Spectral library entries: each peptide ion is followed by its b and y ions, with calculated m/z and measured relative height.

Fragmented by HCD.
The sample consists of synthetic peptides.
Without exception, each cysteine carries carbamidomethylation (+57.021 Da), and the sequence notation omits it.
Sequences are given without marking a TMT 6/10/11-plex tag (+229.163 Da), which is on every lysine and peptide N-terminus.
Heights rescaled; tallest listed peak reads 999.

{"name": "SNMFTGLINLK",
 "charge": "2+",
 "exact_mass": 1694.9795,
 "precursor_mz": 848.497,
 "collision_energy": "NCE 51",
 "Mz": [317.20, 376.28, 431.25, 489.36, 562.29, 603.40, 709.35, 716.49, 810.40, 867.42, 980.51],
 "y": [529, 250, 999, 90, 490, 60, 220, 20, 120, 180, 30],
 "assignment": ["b1", "y1", "b2", "y2", "b3", "y3", "b4", "y4", "b5", "b6", "b7"]}

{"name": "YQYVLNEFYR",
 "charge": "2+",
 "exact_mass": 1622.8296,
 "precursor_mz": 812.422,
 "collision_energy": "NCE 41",
 "Mz": [175.12, 338.18, 393.23, 485.25, 521.29, 614.29, 684.36, 728.34, 783.42, 841.42, 896.51, 940.49, 1010.55, 1103.55, 1139.59, 1231.61],
 "y": [899, 160, 569, 430, 949, 110, 999, 90, 869, 170, 350, 150, 250, 170, 170, 170],
 "assignment": ["y1", "y2", "b1", "y3", "b2", "y4", "b3", "y5", "b4", "y6", "b5", "y7", "b6", "y8", "b7", "y9"]}

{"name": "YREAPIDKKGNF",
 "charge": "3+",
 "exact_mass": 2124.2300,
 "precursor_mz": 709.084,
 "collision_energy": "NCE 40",
 "Mz": [275.17, 339.69, 393.23, 423.74, 526.34, 537.79, 549.33, 583.85, 678.38, 688.92, 694.41, 716.42, 724.44, 749.41, 788.96, 867.01, 959.55, 1051.67, 1074.58, 1376.83],
 "y": [50, 70, 140, 70, 649, 320, 190, 70, 150, 130, 200, 120, 110, 90, 30, 50, 80, 180, 999, 70],
 "assignment": ["b2^2", "b3^2", "b1", "b5^2", "y5^2", "b7^2", "b2", "y6^2", "b3", "y8^2", "y4", "b8^2", "y9^2", "b4", "y10^2", "y11^2", "b6", "y5", "b7", "y8"]}

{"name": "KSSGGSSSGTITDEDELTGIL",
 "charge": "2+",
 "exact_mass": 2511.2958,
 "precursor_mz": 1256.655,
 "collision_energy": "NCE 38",
 "Mz": [245.19, 587.43, 647.85, 674.46, 704.40, 754.92, 761.49, 812.43, 818.51, 875.54, 876.95, 934.47, 962.57, 998.99, 1049.60, 1055.53, 1134.57, 1136.63, 1193.65, 1294.70, 1407.78, 1508.83, 1623.86],
 "y": [30, 270, 999, 70, 410, 240, 50, 779, 50, 70, 200, 929, 110, 519, 100, 80, 20, 100, 90, 220, 90, 30, 40],
 "assignment": ["y2", "b1", "b10^2", "b2", "b11^2", "b12^2", "b3", "b13^2", "b4", "b5", "b14^2", "b15^2", "b6", "b16^2", "b7", "b17^2", "b19^2", "b8", "b9", "b10", "b11", "b12", "b13"]}

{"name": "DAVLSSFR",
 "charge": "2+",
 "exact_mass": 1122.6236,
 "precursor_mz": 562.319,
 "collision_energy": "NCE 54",
 "Mz": [175.12, 322.19, 345.20, 409.22, 416.23, 496.25, 515.30, 609.34, 628.39, 708.40, 715.42, 779.44],
 "y": [490, 70, 819, 40, 999, 20, 569, 20, 110, 10, 20, 40],
 "assignment": ["y1", "y2", "b1", "y3", "b2", "y4", "b3", "y5", "b4", "y6", "b5", "y7"]}

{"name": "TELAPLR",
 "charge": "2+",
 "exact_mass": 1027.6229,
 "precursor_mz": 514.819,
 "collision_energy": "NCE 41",
 "Mz": [175.12, 331.22, 385.26, 456.29, 460.26, 569.38, 573.34, 644.38, 698.42, 741.43, 854.52],
 "y": [709, 120, 160, 100, 609, 240, 799, 999, 110, 60, 110],
 "assignment": ["y1", "b1", "y3", "y4", "b2", "y5", "b3", "b4", "y6", "b5", "b6"]}

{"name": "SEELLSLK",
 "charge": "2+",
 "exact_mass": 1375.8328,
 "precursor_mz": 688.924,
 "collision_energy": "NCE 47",
 "Mz": [317.20, 376.28, 446.24, 575.29, 576.39, 688.37, 689.48, 801.46, 888.49],
 "y": [270, 909, 440, 999, 330, 569, 180, 200, 150],
 "assignment": ["b1", "y1", "b2", "b3", "y3", "b4", "y4", "b5", "b6"]}

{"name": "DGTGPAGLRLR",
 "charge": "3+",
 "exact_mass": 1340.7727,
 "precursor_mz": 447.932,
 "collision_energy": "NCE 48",
 "Mz": [175.12, 222.66, 279.20, 288.20, 307.71, 343.23, 345.20, 391.75, 402.22, 420.26, 470.79, 499.30, 503.27, 560.29, 614.41, 657.34, 685.45, 728.38, 782.50, 785.40, 839.52],
 "y": [679, 20, 20, 220, 20, 30, 390, 100, 400, 90, 30, 130, 490, 999, 40, 30, 50, 40, 30, 40, 30],
 "assignment": ["y1", "y3^2", "y4^2", "y2", "y5^2", "y6^2", "b1", "y7^2", "b2", "y8^2", "y9^2", "y10^2", "b3", "b4", "y5", "b5", "y6", "b6", "y7", "b7", "y8"]}